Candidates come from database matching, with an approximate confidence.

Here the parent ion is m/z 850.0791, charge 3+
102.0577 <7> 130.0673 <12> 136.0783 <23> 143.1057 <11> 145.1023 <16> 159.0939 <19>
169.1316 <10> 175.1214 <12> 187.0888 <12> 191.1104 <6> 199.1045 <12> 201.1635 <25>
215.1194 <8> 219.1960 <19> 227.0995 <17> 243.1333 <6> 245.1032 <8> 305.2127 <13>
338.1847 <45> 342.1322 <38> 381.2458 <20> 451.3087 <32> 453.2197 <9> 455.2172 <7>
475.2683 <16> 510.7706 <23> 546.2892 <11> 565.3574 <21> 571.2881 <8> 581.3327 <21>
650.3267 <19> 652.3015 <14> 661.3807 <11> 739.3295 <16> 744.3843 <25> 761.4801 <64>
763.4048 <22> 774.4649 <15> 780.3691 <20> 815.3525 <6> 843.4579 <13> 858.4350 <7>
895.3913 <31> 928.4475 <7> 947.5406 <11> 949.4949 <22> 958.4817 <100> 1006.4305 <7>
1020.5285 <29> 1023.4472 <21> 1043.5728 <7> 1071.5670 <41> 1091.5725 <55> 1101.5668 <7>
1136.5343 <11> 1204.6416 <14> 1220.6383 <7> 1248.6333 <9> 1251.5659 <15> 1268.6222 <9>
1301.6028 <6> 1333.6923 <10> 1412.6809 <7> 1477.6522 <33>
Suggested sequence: [iTRAQ8plex]-FEYVDIPEDLQDQAQDYR (confidence 0.99)
Modified residues: an iTRAQ 8-plex tag on the N-terminus
Theoretical neutral mass: 2547.2072 Da
Explained intensity: 44%
Bonds covered: 13 of 17
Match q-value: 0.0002
Protein: Elongation factor G, chloroplastic (Lalb_Chr05g0225191, A0A6A5MM39)
Position in protein: 282-299
Measured neutral mass: 2547.215 Da
Interpreted peaks:
102.0577 <7> [unassigned] 130.0673 <12> [unassigned] 136.0783 <23> [immonium Y] 143.1057 <11> [unassigned] 145.1023 <16> [unassigned] 159.0939 <19> [unassigned]
169.1316 <10> [unassigned] 175.1214 <12> [y1] 187.0888 <12> [unassigned] 191.1104 <6> [unassigned] 199.1045 <12> [unassigned] 201.1635 <25> [unassigned]
215.1194 <8> [unassigned] 219.1960 <19> [unassigned] 227.0995 <17> [unassigned] 243.1333 <6> [unassigned] 245.1032 <8> [unassigned] 305.2127 <13> [intact tag]
338.1847 <45> [y2] 342.1322 <38> [internal PED] 381.2458 <20> [unassigned] 451.3087 <32> [unassigned] 453.2197 <9> [unassigned] 455.2172 <7> [internal DIPE]
475.2683 <16> [unassigned] 510.7706 <23> [unassigned] 546.2892 <11> [unassigned] 565.3574 <21> [unassigned] 571.2881 <8> [unassigned] 581.3327 <21> [b2]
650.3267 <19> [unassigned] 652.3015 <14> [y5] 661.3807 <11> [unassigned] 739.3295 <16> [y12(2+)] 744.3843 <25> [b3] 761.4801 <64> [unassigned]
763.4048 <22> [unassigned] 774.4649 <15> [unassigned] 780.3691 <20> [y6] 815.3525 <6> [unassigned] 843.4579 <13> [b4] 858.4350 <7> [unassigned]
895.3913 <31> [y7] 928.4475 <7> [unassigned] 947.5406 <11> [unassigned] 949.4949 <22> [unassigned] 958.4817 <100> [b5] 1006.4305 <7> [y8-NH3]
1020.5285 <29> [unassigned] 1023.4472 <21> [y8] 1043.5728 <7> [a6] 1071.5670 <41> [b6] 1091.5725 <55> [unassigned] 1101.5668 <7> [unassigned]
1136.5343 <11> [y9] 1204.6416 <14> [unassigned] 1220.6383 <7> [unassigned] 1248.6333 <9> [unassigned] 1251.5659 <15> [y10] 1268.6222 <9> [unassigned]
1301.6028 <6> [unassigned] 1333.6923 <10> [unassigned] 1412.6809 <7> [b9] 1477.6522 <33> [y12]

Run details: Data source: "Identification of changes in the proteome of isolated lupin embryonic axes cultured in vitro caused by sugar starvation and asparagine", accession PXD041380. The study's record names Lupinus albus and Lupinus mutabilis. The sample: material: embryonic axes; time: 96 h in vitro culture; medium: Heller medium. Proteins were digested with trypsin. Instrument | Q Exactive.